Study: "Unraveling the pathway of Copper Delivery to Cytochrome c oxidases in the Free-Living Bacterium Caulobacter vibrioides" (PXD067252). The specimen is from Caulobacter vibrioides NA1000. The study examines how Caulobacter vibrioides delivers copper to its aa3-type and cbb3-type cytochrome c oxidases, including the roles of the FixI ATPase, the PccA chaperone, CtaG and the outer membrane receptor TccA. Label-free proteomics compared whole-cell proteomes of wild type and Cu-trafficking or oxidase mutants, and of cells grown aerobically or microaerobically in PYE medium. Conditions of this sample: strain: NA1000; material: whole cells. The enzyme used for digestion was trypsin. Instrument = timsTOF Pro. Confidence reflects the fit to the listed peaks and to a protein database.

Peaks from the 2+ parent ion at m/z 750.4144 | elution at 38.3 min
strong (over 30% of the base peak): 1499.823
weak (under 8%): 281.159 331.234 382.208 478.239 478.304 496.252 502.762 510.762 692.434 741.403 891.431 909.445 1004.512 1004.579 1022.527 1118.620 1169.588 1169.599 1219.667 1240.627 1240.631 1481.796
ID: unknown
Precursor neutral mass: 1498.814 Da